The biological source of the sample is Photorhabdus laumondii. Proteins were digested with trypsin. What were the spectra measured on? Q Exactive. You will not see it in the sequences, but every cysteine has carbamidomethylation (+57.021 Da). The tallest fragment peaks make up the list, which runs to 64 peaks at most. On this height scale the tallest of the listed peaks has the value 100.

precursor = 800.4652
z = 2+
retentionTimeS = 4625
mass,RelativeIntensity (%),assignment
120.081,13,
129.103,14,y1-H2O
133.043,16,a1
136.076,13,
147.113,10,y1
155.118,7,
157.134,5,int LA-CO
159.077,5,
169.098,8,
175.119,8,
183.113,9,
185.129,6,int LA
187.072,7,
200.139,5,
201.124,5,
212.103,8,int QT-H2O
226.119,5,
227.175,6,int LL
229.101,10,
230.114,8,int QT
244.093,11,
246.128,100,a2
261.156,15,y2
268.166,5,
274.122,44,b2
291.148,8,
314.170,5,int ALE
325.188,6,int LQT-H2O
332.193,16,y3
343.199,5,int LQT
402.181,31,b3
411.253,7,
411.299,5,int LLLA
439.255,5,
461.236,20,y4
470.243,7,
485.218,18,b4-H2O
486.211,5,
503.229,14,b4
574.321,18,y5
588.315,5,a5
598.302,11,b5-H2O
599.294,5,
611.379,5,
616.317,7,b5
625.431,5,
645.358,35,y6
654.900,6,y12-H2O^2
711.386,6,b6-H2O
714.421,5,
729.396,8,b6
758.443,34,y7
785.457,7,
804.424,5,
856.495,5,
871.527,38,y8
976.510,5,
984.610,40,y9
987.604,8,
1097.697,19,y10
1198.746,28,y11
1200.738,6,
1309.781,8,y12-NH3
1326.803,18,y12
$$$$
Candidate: CLQTLLLLALEANK
Probability correct: 99%
Also possible: none
PTMs: only the fixed ones
Calculated mass: 1598.9066 Da
Precursor error: +5.8 ppm
Share of listed intensity explained: 76%
Bond coverage: 12 of 13
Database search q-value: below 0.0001
From protein: 30S ribosomal protein S12 methylthiotransferase accessory factor YcaO (GPY51_05545, A0A6L9JJS7)